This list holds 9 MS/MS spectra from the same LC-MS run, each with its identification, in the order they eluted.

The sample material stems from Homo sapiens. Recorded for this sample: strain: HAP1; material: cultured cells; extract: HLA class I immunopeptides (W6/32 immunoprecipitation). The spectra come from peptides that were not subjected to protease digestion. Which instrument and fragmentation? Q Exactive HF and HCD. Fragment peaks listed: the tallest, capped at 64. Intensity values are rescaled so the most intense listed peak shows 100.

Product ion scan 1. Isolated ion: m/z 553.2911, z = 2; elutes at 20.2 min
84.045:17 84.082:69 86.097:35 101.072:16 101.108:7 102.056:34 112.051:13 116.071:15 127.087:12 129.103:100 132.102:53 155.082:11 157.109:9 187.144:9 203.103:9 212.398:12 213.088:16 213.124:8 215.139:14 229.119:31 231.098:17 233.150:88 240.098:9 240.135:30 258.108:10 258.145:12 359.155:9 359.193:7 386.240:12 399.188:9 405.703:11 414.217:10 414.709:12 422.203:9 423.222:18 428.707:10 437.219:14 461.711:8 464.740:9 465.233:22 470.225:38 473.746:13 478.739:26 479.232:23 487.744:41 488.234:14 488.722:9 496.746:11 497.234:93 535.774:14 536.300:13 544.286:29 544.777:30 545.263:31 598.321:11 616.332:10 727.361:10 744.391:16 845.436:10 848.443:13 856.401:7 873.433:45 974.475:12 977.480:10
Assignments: y(1)+ (132.102) | y(2)+ (233.150) | y(7)+ (848.443) | y(8)+ (977.480) | b(2)+ (258.145) | b(3)+ (386.240) | b(5)+ (616.332) | b(6)+ (744.391) | b(7)+ (873.433) | b(7)++ (437.219) | b(8)+ (974.475) | b(8)++ (487.744) | y(2)-H2O+ (215.139) | b(2)-H2O+ (240.135) | b(5)-H2O+ (598.321) | b(6)-NH3+ (727.361) | b(7)-NH3+ (856.401) | b(7)-NH3++ (428.707) | b(8)-H2O++ (478.739) | b(8)-NH3++ (479.232) | a(1)+ (101.108) | a(7)+ (845.436) | precursor-H2O++ (544.286) | precursor-NH3++ (544.777) | internal TE-CO (203.103) | internal TE-H2O (213.088) | internal TE (231.098) | internal EQ-H2O (240.098) | internal EQ (258.108) | internal TEQ (359.155) | internal EKT (359.193) | internal EKTE (488.234) | Imm-E-H2O (84.045) | Imm-K-NH3 (84.082) | Imm-L/I (86.097) | Imm-Q (101.072) | Imm-E (102.056)
Possible sequences:
1. KEKTEQETL	99%
Calculated monoisotopic mass: 1104.5663 Da | Measured neutral mass: 1104.568 Da

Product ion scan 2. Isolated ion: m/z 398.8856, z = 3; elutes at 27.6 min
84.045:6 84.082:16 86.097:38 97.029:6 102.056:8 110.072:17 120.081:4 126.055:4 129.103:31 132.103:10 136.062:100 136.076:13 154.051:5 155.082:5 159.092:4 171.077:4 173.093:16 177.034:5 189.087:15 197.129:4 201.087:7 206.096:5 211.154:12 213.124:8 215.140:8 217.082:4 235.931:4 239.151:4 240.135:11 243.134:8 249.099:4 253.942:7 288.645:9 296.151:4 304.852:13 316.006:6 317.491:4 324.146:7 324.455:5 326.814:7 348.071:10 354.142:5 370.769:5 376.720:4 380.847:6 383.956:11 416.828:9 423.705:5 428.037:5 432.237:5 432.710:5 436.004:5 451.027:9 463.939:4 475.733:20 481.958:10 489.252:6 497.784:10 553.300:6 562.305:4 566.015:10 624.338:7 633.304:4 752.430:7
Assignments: y(5)+ (624.338) | y(6)+ (752.430) | y(6)++ (376.720) | y(8)++ (497.784) | y(9)++ (562.305) | b(2)+ (201.087) | y(1)-H2O+ (129.103) | y(7)-H2O++ (432.237) | b(5)-H2O+ (553.300) | a(2)+ (173.093) | Imm-E-H2O (84.045) | Imm-K-NH3 (84.082) | Imm-L/I (86.097) | Imm-E (102.056) | Imm-F (120.081)
Possible sequences:
1. AEIEKFDKSK	90%
Calculated monoisotopic mass: 1193.6292 Da | Measured neutral mass: 1193.635 Da

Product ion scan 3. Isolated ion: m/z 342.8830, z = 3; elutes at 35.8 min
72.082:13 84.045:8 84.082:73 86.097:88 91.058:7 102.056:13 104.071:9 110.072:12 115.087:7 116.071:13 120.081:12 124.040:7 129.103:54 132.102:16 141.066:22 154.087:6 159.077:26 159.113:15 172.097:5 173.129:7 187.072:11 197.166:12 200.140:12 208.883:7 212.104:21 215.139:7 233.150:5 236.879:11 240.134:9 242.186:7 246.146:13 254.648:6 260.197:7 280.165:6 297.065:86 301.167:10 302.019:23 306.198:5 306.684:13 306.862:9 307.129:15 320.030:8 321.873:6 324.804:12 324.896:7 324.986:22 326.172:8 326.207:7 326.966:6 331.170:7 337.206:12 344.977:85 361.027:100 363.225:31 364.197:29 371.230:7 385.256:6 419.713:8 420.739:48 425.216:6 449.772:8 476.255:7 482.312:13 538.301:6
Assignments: y(1)+ (132.102) | y(2)+ (233.150) | y(5)++ (306.198) | y(8)++ (449.772) | b(2)+ (242.186) | y(2)-H2O+ (215.139) | precursor-NH3+++ (337.206) | Imm-K-NH3 (84.082) | Imm-L/I (86.097) | Imm-H (110.072)
Possible sequences:
1. KLSSHLKTL	90%
Calculated monoisotopic mass: 1025.6233 Da | Measured neutral mass: 1025.627 Da

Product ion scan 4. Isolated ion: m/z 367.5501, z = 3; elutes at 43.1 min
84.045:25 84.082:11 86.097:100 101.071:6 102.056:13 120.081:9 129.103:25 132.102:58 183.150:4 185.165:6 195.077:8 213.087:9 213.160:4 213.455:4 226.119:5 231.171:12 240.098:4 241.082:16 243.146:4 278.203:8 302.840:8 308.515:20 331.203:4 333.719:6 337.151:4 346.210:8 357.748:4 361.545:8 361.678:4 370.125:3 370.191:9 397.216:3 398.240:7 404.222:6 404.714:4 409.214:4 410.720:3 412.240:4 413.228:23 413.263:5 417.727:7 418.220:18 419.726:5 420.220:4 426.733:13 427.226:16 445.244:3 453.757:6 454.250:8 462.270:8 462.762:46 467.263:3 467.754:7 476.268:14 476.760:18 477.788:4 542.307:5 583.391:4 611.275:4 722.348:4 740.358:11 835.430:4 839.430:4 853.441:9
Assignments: y(1)+ (132.102) | y(2)+ (231.171) | y(6)++ (357.748) | y(2)-H2O+ (213.160) | y(7)-H2O++ (413.263) | y(8)-H2O++ (477.788) | b(2)-H2O+ (240.098) | b(2)-NH3+ (241.082) | b(3)-NH3+ (370.125) | b(5)-H2O+ (611.275) | b(6)-NH3+ (740.358) | b(6)-H2O++ (370.191) | b(7)-NH3+ (853.441) | b(7)-H2O++ (426.733) | b(7)-NH3++ (427.226) | b(8)-H2O++ (476.268) | b(8)-NH3++ (476.760) | a(1)+ (101.071) | precursor-H2O+++ (361.545) | internal NK (243.146) | Imm-E-H2O (84.045) | Imm-K-NH3 (84.082) | Imm-L/I (86.097) | Imm-E (102.056)
Possible sequences:
1. QEENKKIVL	90%
Calculated monoisotopic mass: 1099.6237 Da | Measured neutral mass: 1099.628 Da

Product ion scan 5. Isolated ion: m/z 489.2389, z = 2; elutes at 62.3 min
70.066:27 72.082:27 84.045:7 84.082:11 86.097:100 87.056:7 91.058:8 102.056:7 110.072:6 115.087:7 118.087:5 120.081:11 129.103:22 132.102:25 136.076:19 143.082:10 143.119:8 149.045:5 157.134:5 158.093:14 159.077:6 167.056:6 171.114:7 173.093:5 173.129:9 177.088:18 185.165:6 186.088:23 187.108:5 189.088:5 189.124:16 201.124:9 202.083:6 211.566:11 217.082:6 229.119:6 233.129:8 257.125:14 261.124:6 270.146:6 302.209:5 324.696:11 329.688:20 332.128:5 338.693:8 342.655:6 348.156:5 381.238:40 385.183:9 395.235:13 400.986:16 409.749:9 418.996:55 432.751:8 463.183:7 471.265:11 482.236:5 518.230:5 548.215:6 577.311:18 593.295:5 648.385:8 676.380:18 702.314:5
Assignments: y(1)+ (132.102) | y(5)+ (593.295) | b(2)+ (186.088) | b(3)+ (257.125) | b(4)+ (385.183) | b(5)+ (482.236) | y(2)-NH3+ (229.119) | a(1)+ (87.056) | a(2)+ (158.093) | internal PYS (348.156) | Imm-P (70.066) | Imm-Q-NH3 (84.045) | Imm-L/I (86.097) | Imm-Y (136.076)
Possible sequences:
1. NAAQPYSNL	95%
Calculated monoisotopic mass: 976.4614 Da | Measured neutral mass: 976.463 Da

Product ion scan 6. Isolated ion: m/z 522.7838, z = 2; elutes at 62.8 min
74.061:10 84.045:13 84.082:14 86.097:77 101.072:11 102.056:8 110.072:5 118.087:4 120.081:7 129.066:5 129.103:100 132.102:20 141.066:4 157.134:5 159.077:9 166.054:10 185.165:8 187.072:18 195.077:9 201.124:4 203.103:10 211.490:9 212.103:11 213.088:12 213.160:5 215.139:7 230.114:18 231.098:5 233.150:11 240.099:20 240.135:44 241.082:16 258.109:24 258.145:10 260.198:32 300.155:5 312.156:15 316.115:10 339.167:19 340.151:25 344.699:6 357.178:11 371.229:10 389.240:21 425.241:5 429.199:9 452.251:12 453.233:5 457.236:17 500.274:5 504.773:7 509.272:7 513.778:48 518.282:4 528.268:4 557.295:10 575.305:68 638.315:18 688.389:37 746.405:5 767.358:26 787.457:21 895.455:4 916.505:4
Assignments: y(1)+ (132.102) | y(2)+ (260.198) | y(3)+ (389.240) | y(4)+ (518.282) | y(5)+ (575.305) | y(6)+ (688.389) | y(6)++ (344.699) | y(7)+ (787.457) | y(8)+ (916.505) | b(2)+ (258.109) | b(3)+ (357.178) | b(8)++ (457.236) | y(3)-H2O+ (371.229) | y(4)-H2O+ (500.274) | y(5)-H2O+ (557.295) | b(2)-H2O+ (240.099) | b(2)-NH3+ (241.082) | b(3)-H2O+ (339.167) | b(3)-NH3+ (340.151) | b(4)-H2O+ (452.251) | b(4)-NH3+ (453.233) | b(5)-H2O+ (509.272) | b(6)-H2O+ (638.315) | b(7)-H2O+ (767.358) | b(8)-H2O+ (895.455) | a(1)+ (101.072) | a(2)+ (230.114) | precursor-H2O++ (513.778) | internal GE-CO (159.077) | internal VL-CO (185.165) | internal GE (187.072) | internal VL (213.160) | internal EK-H2O (240.135) | internal EK (258.145) | internal LGE (300.155) | internal GEE (316.115) | internal LGEE (429.199) | Imm-E-H2O (84.045) | Imm-K-NH3 (84.082) | Imm-L/I (86.097) | Imm-E (102.056)
Possible sequences:
1. QEVLGEEKL	99%
Calculated monoisotopic mass: 1043.5499 Da | Measured neutral mass: 1043.553 Da

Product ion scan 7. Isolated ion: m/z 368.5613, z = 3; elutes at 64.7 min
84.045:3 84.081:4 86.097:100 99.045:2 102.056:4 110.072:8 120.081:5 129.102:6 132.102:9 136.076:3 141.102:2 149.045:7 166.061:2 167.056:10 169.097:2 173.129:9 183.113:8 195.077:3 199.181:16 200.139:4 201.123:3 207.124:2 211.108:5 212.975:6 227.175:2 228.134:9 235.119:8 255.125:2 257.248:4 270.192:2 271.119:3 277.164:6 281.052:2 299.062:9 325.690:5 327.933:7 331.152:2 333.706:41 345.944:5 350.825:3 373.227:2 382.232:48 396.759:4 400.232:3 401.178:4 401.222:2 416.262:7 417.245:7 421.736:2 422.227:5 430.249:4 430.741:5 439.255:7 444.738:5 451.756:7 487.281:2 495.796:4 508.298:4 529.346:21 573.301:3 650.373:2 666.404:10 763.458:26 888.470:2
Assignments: y(1)+ (132.102) | y(3)+ (416.262) | y(4)+ (529.346) | y(5)+ (666.404) | y(5)++ (333.706) | y(6)+ (763.458) | y(6)++ (382.232) | y(7)++ (439.255) | y(8)++ (495.796) | b(2)+ (227.175) | y(7)-NH3++ (430.741) | y(8)-NH3++ (487.281) | a(2)+ (199.181) | internal LN-CO (200.139) | internal PH-CO (207.124) | internal LN (228.134) | internal PH (235.119) | internal LR (270.192) | Imm-Q-NH3 (84.045) | Imm-L/I (86.097) | Imm-H (110.072)
Possible sequences:
1. LLNPHLRQL	99%
Calculated monoisotopic mass: 1102.6611 Da | Measured neutral mass: 1102.662 Da

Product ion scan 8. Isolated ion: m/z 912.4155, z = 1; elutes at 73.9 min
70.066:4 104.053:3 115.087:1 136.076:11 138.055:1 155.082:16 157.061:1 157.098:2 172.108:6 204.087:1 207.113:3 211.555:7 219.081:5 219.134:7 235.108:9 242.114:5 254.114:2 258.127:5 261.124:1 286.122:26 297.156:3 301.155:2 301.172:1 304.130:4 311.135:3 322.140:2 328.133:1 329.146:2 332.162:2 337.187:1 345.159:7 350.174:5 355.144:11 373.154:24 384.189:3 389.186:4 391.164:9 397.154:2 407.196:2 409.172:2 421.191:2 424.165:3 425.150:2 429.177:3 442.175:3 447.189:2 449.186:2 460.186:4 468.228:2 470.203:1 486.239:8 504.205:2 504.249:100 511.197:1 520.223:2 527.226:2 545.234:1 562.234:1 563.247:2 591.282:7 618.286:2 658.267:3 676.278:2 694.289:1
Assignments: y(2)+ (219.134) | y(3)+ (350.174) | y(4)+ (407.196) | y(5)+ (504.249) | y(6)+ (591.282) | b(2)+ (235.108) | b(3)+ (322.140) | b(4)+ (409.172) | b(6)+ (563.247) | b(7)+ (694.289) | y(3)-H2O+ (332.162) | y(4)-H2O+ (389.186) | y(5)-H2O+ (486.239) | b(4)-H2O+ (391.164) | b(6)-H2O+ (545.234) | b(7)-H2O+ (676.278) | a(2)+ (207.113) | internal PG (155.082) | internal MS (219.081) | internal SPG (242.114) | internal PGM (286.122) | internal SSPG (329.146) | internal SPGM (373.154) | Imm-P (70.066) | Imm-M (104.053) | Imm-Y (136.076)
Possible sequences:
1. YASSPGMSL	99%
Calculated monoisotopic mass: 911.4059 Da | Measured neutral mass: 911.408 Da

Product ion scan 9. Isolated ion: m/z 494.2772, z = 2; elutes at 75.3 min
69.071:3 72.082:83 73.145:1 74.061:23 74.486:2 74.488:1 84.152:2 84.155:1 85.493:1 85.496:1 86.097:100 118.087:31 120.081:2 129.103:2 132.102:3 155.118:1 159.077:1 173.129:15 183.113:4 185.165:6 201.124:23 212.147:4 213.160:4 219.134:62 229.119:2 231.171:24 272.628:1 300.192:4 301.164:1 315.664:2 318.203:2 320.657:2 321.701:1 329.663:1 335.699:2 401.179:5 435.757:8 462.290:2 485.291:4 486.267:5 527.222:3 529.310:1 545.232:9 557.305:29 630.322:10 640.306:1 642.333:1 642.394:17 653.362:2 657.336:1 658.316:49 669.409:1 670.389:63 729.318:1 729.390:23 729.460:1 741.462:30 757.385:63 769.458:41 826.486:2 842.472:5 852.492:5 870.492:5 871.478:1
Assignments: y(1)+ (118.087) | y(2)+ (231.171) | b(3)+ (401.179) | b(5)+ (545.232) | b(6)+ (658.316) | b(6)++ (329.663) | b(7)+ (757.385) | y(2)-H2O+ (213.160) | b(5)-H2O+ (527.222) | b(6)-H2O+ (640.306) | b(6)-H2O++ (320.657) | a(6)+ (630.322) | a(7)+ (729.390) | internal SI-CO (173.129) | internal SI-H2O (183.113) | internal SI (201.124) | internal SIV (300.192) | Imm-V (72.082) | Imm-L/I (86.097)
Possible sequences:
1. REDGSIVIV	99%
Calculated monoisotopic mass: 986.5397 Da | Measured neutral mass: 986.540 Da